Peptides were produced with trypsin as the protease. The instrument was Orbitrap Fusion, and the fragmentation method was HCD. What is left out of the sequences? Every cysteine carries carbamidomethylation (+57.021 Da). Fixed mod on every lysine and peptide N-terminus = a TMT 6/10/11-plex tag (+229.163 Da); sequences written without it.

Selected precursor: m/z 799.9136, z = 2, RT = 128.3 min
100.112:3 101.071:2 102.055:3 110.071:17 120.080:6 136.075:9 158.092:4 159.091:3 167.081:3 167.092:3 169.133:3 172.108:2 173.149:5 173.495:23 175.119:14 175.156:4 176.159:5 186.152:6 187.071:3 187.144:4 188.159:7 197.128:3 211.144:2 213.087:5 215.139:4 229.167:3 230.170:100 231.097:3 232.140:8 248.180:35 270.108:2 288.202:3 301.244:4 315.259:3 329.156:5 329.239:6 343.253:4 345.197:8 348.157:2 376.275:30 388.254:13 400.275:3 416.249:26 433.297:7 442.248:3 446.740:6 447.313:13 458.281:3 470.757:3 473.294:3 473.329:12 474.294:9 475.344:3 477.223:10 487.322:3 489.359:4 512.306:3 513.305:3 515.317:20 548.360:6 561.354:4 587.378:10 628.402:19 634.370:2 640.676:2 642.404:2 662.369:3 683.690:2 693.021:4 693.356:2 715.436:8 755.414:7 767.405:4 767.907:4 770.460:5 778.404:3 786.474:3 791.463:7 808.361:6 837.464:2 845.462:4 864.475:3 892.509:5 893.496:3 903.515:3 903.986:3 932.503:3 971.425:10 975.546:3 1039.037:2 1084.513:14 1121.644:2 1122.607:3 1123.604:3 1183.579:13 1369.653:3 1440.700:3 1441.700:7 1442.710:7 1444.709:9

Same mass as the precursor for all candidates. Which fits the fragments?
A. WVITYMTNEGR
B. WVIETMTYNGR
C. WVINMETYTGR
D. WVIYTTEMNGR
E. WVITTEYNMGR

Result: D, WVIYTTEMNGR. Count the b and y ions that match: 9 for A, 8 for B, 8 for C, 13 for D and 10 for E.

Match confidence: 0.99
Annotation:
m/z 102.06: imm E
m/z 136.08: imm Y
m/z 158.09: y1-17
m/z 159.09: imm W
m/z 175.12: y1
m/z 230.17: intact tag
m/z 232.14: y2
m/z 329.16: y3-17
m/z 388.25: a1
m/z 416.25: b1
m/z 477.22: y4
m/z 487.32: a2
m/z 515.32: b2
m/z 628.40: b3
m/z 791.46: b4
m/z 808.36: y7
m/z 892.51: b5
m/z 971.43: y8
m/z 975.55: b6-18
m/z 1084.51: y9
m/z 1122.61: b7
m/z 1123.60: b7 iso1
m/z 1183.58: y10